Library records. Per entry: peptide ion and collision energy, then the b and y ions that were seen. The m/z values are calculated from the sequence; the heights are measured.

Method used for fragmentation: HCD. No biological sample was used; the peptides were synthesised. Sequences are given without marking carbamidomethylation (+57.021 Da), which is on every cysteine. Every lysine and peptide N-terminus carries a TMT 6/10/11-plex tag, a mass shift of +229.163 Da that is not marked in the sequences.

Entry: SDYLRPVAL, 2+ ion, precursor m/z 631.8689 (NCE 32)
132.102  7 (y_1)
203.139  19 (y_2)
302.207  1 (y_3)
317.202  15 (b_1)
399.260  29 (y_4)
432.229  92 (b_2)
432.742  100 (b_5++)
481.269  4 (b_6++)
530.803  15 (b_7++)
555.361  5 (y_5)
566.322  31 (b_8++)
595.292  32 (b_3)
668.445  5 (y_6)
708.377  15 (b_4)
831.509  32 (y_7)
864.478  4 (b_5)
946.536  6 (y_8)

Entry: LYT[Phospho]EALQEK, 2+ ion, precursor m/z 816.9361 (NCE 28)
343.254  86 (b_1)
376.276  94 (y_1)
505.318  44 (y_2)
506.318  63 (b_2)
633.377  50 (y_3)
687.332  7 (b_3)
746.461  52 (y_4)
887.411  24 (b_5)
946.541  100 (y_6)
1000.495  20 (b_6)
1128.554  10 (b_7)
1257.597  14 (b_8)
1290.618  8 (y_8)

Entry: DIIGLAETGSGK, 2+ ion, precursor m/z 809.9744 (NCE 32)
345.197  88 (b_1)
376.276  17 (y_1)
433.297  24 (y_2)
458.281  100 (b_2)
520.329  16 (y_3)
571.365  93 (b_3)
577.351  41 (y_4)
581.337  1 (y_10++)
628.387  53 (b_4)
678.398  56 (y_5)
741.471  61 (b_5)
807.441  44 (y_6)
812.508  36 (b_6)
878.478  73 (y_7)
941.551  33 (b_7)
991.562  18 (y_8)
1042.598  12 (b_8)
1048.584  87 (y_9)
1099.620  5 (b_9)
1161.668  40 (y_10)
1186.652  5 (b_10)
1243.673  3 (b_11)
1274.752  18 (y_11)

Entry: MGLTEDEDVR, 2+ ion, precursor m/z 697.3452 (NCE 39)
175.119  18 (y_1)
274.187  100 (y_2)
361.211  9 (b_1)
389.214  3 (y_3)
418.232  7 (b_2)
518.257  10 (y_4)
531.316  9 (b_3)
632.364  5 (b_4)
633.284  3 (y_5)
761.406  4 (b_5)
863.374  2 (y_7)
876.433  13 (b_6)
1005.476  3 (b_7)
1033.480  4 (y_9)
1120.503  25 (b_8)
1219.571  2 (b_9)

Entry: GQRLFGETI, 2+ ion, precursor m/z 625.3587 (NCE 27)
132.102  8 (y_1)
233.150  51 (y_2)
287.192  6 (b_1)
342.721  10 (b_4++)
415.250  4 (b_2)
416.256  12 (b_5++)
419.214  2 (y_4)
444.766  5 (b_6++)
509.288  100 (b_7++)
559.811  85 (b_8++)
566.282  4 (y_5)
571.351  8 (b_3)
679.366  2 (y_6)
684.435  3 (b_4)
831.504  3 (b_5)
1017.568  7 (b_7)

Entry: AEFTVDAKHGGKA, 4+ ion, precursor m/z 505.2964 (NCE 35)
301.207  10 (b_1)
349.711  39 (y_5++)
352.562  6 (y_6+++)
376.241  24 (y_7+++)
414.584  5 (y_8+++)
430.250  30 (b_2)
447.313  7 (y_2)
447.607  6 (y_9+++)
486.610  5 (b_9+++)
504.334  18 (y_3)
528.340  18 (y_6++)
561.356  68 (y_4)
563.858  25 (y_7++)
577.318  33 (b_3)
621.372  100 (y_8++)
660.882  54 (b_8++)
670.906  14 (y_9++)
678.366  44 (b_4)
698.415  16 (y_5)
892.461  21 (b_6)
963.498  6 (b_7)

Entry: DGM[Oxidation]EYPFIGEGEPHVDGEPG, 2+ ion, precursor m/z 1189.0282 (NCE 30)
173.092  15 (y_2)
345.197  29 (b_1)
402.219  6 (b_2)
549.254  5 (b_3)
573.251  4 (y_6)
678.297  30 (b_4)
710.310  9 (y_7)
720.326  2 (y_14++)
807.363  70 (y_8)
841.360  56 (b_5)
902.906  65 (b_14++)
952.440  26 (b_15++)
993.427  13 (y_10)
1009.954  39 (b_16++)
1038.464  17 (b_17++)
1085.481  23 (b_7)
1102.986  100 (b_18++)
1122.470  3 (y_11)
1151.512  3 (b_19++)
1179.491  17 (y_12)
1198.565  34 (b_8)
1255.587  6 (b_9)
1292.575  4 (y_13)
1384.629  12 (b_10)
1441.651  5 (b_11)
1536.697  12 (y_15)
1570.693  43 (b_12)
1699.760  2 (y_16)
1804.805  2 (b_14)

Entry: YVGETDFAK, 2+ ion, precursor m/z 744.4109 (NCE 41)
376.276  64 (y_1)
393.234  100 (b_1)
447.313  34 (y_2)
492.302  38 (b_2)
549.323  21 (b_3)
594.381  70 (y_3)
678.366  27 (b_4)
709.408  16 (y_4)
779.414  8 (b_5)
810.456  19 (y_5)
894.441  69 (b_6)
996.520  32 (y_7)
1041.509  13 (b_7)
1095.588  22 (y_8)
1112.546  8 (b_8)

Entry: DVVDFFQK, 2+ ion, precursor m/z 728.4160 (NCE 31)
345.197  37 (b_1)
376.276  28 (y_1)
444.266  33 (b_2)
504.334  25 (y_2)
543.334  30 (b_3)
651.403  30 (y_3)
658.361  98 (b_4)
798.471  100 (y_4)
805.429  28 (b_5)
913.498  48 (y_5)
952.498  22 (b_6)
1012.567  40 (y_6)
1080.556  24 (b_7)
1111.635  35 (y_7)

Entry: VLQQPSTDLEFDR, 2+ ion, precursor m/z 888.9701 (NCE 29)
175.119  82 (y_1)
290.146  4 (y_2)
329.239  81 (b_1)
437.214  26 (y_3)
442.323  58 (b_2)
566.257  6 (y_4)
570.381  59 (b_3)
679.341  100 (y_5)
698.440  99 (b_4)
794.368  4 (y_6)
882.525  5 (b_6)
982.448  3 (y_8)
983.572  6 (b_7)
1079.500  71 (y_9)
1098.599  55 (b_8)
1207.559  16 (y_10)
1211.683  6 (b_9)
1335.618  18 (y_11)
1340.726  17 (b_10)
1448.702  35 (y_12)
1602.821  17 (b_12)

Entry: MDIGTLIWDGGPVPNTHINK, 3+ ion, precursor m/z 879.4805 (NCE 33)
361.211  4 (b_1)
370.734  12 (y_4++)
376.276  10 (y_1)
421.258  7 (y_5++)
476.238  18 (b_2)
478.280  3 (y_6++)
490.319  39 (y_2)
526.806  100 (y_7++)
589.322  9 (b_3)
603.403  31 (y_3)
624.867  8 (y_9++)
646.343  7 (b_4)
653.377  7 (y_10++)
681.888  21 (y_11++)
739.402  5 (y_12++)
740.462  19 (y_4)
747.391  20 (b_5)
832.441  11 (y_13++)
841.509  9 (y_5)
860.475  42 (b_6)
888.983  2 (y_14++)
955.552  8 (y_6)
973.559  57 (b_7)
1017.519  4 (b_17++)
1024.560  2 (y_17++)
1052.605  68 (y_7)
1081.102  2 (y_18++)
1159.638  8 (b_8)
1248.726  6 (y_9)
1274.665  21 (b_9)
1331.687  6 (b_10)
1362.769  6 (y_11)
1388.708  23 (b_11)
1477.796  4 (y_12)
1485.761  2 (b_12)
1584.829  8 (b_13)

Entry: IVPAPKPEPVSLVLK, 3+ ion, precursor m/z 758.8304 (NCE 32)
343.254  66 (b_1)
376.276  24 (y_1)
442.323  100 (b_2)
489.360  24 (y_2)
492.836  4 (y_7++)
532.865  84 (b_6++)
581.392  2 (b_7++)
588.428  14 (y_3)
605.884  2 (y_9++)
610.413  16 (b_4)
645.913  86 (b_8++)
694.439  4 (b_9++)
701.512  6 (y_4)
743.974  14 (b_10++)
787.490  6 (b_11++)
788.544  12 (y_5)
833.039  30 (y_11++)
844.032  6 (b_12++)
868.558  4 (y_12++)
893.566  8 (b_13++)
917.084  54 (y_13++)
950.108  4 (b_14++)
966.619  18 (y_14++)
984.665  22 (y_7)
1064.723  2 (b_6)
1210.761  16 (y_9)